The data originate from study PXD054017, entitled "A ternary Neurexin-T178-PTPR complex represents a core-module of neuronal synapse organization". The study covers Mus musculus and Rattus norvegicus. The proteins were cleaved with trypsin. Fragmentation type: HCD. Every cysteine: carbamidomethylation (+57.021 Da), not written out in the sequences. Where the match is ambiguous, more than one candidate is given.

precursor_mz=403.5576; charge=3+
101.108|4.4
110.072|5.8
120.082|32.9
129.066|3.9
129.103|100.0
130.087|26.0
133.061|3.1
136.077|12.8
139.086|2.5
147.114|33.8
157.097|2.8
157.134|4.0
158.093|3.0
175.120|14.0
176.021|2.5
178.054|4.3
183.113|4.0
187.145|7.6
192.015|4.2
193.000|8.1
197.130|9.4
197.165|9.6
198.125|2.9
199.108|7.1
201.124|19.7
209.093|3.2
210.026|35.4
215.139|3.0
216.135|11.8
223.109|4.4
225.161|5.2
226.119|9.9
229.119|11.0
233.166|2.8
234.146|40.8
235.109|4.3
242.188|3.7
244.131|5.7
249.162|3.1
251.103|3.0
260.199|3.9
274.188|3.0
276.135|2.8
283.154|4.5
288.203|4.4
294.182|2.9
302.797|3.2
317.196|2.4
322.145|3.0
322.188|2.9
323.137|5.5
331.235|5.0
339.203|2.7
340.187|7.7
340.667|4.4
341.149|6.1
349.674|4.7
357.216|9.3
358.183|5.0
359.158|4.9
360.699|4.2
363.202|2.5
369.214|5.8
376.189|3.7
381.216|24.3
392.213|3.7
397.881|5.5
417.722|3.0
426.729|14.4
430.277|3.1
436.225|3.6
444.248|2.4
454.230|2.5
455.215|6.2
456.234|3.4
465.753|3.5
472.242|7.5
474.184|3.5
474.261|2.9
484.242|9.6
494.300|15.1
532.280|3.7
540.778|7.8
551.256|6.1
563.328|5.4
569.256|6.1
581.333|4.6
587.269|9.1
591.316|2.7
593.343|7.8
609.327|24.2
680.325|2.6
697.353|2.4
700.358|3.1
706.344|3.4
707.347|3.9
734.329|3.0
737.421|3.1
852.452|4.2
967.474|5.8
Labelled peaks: 147.114 y1, 234.146 y2, 381.216 y3, 494.300 y4, 609.327 y5, 737.421 y6, 369.214 y6++, 852.452 y7, 426.729 y7++, 967.474 y8, 484.242 y8++, 540.778 y9++, 242.188 b2, 357.216 b3, 472.242 b4, 358.183 b6++, 129.103 y1-H2O, 130.087 y1-NH3, 216.135 y2-H2O, 363.202 y3-H2O, 591.316 y5-H2O, 360.699 y6-NH3++, 417.722 y7-H2O++, 225.161 b2-NH3, 339.203 b3-H2O, 340.187 b3-NH3, 454.230 b4-H2O, 455.215 b4-NH3, 697.353 b6-H2O, 349.674 b6-NH3++, 101.108 a1, 444.248 a4, 397.881 p-NH3+++, 201.124 internal LD-CO, 229.119 internal LD, 235.109 internal FS, 244.131 internal DK, 359.158 internal DDK, 376.189 internal DLF, 474.184 internal DDKD, 120.082 immonium F
Putative IDs:
#1 KLDDKDLFSK (0.99)
Modified residues: none; Formula: C54H89N13O18; Calculated monoisotopic mass: 1207.6449 Da; Neutral mass: 1207.651 Da; Order taken from the database: none